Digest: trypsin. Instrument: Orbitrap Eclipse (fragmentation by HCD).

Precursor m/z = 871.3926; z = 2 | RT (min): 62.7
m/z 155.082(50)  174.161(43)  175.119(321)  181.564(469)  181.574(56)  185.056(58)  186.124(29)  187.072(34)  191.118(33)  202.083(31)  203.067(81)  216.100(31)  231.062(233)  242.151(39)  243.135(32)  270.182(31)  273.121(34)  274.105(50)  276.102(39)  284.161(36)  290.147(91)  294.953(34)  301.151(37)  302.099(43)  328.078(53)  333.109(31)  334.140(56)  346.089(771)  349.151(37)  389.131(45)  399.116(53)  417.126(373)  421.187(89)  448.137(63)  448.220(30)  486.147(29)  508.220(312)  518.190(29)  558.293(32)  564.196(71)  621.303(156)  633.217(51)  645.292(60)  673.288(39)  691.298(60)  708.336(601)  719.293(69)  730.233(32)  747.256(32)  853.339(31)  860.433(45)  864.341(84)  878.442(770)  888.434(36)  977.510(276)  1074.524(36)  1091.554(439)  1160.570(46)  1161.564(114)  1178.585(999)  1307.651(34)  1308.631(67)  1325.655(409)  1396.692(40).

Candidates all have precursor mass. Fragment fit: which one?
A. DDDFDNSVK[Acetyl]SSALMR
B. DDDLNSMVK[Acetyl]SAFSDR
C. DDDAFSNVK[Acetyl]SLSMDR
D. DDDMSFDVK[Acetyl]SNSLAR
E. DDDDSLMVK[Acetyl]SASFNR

C, namely DDDAFSNVK[Acetyl]SLSMDR. Matched b and y ions by option: 4 for A, 5 for B, 17 for C, 4 for D and 4 for E.

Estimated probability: 99%
Interpreted peaks: y1+ (175.119) | int(DA) (187.072) | int(SN) (202.083) | a2+ (203.067) | b2+ (231.062) | int(VK[Acetyl]) (270.182) | y2-NH3+ (273.121) | y2+ (290.147) | int(SNV) (301.151) | int(DDA) (302.099) | b3-H2O+ (328.078) | int(DAF) (334.140) | b3+ (346.089) | int(FSN) (349.151) | a4+ (389.131) | b4-H2O+ (399.116) | b4+ (417.126) | y3+ (421.187) | int(FSNV) (448.220) | y4+ (508.220) | b5+ (564.196) | y5+ (621.303) | b6-H2O+ (633.217) | y6+ (708.336) | b7-H2O+ (747.256) | y7-H2O+ (860.433) | b8+ (864.341) | y7+ (878.442) | y8+ (977.510) | y9-NH3+ (1074.524) | y9+ (1091.554) | y10-H2O+ (1160.570) | y10-NH3+ (1161.564) | y10+ (1178.585) | y11-H2O+ (1307.651) | y11-NH3+ (1308.631) | y11+ (1325.655) | y12+ (1396.692)